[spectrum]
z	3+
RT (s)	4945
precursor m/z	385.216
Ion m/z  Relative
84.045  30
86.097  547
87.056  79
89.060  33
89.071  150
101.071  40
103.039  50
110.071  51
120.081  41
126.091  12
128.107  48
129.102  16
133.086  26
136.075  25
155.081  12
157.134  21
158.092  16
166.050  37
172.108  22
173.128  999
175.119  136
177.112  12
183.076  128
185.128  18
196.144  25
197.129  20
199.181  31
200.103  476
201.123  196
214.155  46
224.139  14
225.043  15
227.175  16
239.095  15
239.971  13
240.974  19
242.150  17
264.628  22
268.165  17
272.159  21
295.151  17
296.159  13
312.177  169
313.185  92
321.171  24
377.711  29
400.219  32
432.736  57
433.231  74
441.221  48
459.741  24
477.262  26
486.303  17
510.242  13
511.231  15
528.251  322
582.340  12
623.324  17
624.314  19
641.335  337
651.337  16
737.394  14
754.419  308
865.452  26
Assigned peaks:
y1 175.12
y2 312.18
y3 441.22
y4 528.25
y4^2 264.63
y5 641.34
y5^2 321.17
y6 754.42
y6^2 377.71
y8^2 477.26
b2 201.12
b3 272.16
b4 400.22
y1-17 158.09
y2-17 295.15
y4-18 510.24
y5-18 623.32
y5-17 624.31
y6-17 737.39
y7-17 865.45
y7-18^2 432.74
y7-17^2 433.23
a2 173.13
internal-LA-28 157.13
internal-AQ-28 172.11
internal-LA 185.13
internal-IL-28 199.18
internal-AQ 200.10
internal-QI-28 214.16
internal-IL 227.18
internal-QI 242.15
internal-LAQ 313.19
immonium E-18 84.05
immonium L/I 86.10
immonium Q 101.07
immonium H 110.07
Proposed peptide: SLAQILSEHR
Reliability: 99%
Competing matches: none close
Modifications: none | Calculated monoisotopic mass: 1152.6251 Da | Bond coverage: 8 of 9 | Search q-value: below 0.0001 | Observed mass: 1152.626 Da

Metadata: Sample species: Arabidopsis thaliana. Recorded for this sample: material: seedlings; time: 8 days growth, 6 h biotin labelling; medium: liquid medium; extract: streptavidin-purified biotinylated proteins, on-bead trypsin digest. Proteolytic enzyme: trypsin. What were the spectra measured on? Q Exactive Plus.